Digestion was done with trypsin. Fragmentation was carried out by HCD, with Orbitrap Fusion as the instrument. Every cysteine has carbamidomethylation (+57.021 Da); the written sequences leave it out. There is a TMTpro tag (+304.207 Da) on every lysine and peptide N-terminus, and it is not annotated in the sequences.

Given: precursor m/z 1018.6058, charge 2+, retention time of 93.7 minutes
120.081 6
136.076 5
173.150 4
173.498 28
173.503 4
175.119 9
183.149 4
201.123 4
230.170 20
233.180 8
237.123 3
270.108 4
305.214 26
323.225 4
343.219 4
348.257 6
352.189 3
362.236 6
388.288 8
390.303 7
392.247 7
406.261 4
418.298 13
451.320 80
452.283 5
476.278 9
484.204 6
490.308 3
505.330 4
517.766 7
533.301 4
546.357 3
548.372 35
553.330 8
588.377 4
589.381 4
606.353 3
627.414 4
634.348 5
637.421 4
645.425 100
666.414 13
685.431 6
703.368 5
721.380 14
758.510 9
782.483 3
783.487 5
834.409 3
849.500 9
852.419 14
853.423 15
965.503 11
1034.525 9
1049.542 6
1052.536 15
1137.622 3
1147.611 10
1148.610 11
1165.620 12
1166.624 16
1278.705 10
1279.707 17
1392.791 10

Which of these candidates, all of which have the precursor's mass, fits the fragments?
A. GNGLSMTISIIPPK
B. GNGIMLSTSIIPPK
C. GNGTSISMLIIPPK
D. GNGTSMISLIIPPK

D fits best. Match counts for b and y ions: 10 for A, 9 for B, 12 for C and 14 for D.

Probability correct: 0.99
Peak annotations:
  451.32 y1 +K
  548.37 y2 +P
  645.43 y3 +P
  758.51 y4 +I
  362.24 b1 +G
  476.28 b2 +N
  533.30 b3 +G
  634.35 b4 +T
  721.38 b5 +S
  852.42 b6 +M
  965.50 b7 +I
  1052.54 b8 +S
  1165.62 b9 +L
  1278.71 b10 +I
  627.41 y3-H2O
  703.37 b5-H2O
  834.41 b6-H2O
  1034.53 b8-H2O
  1147.61 b9-H2O
  606.35 a4
  1137.62 a9
  201.12 internal IS
  305.21 cleaved tag
  853.42 b6 13C
  1148.61 b9-H2O 13C
  1166.62 b9 13C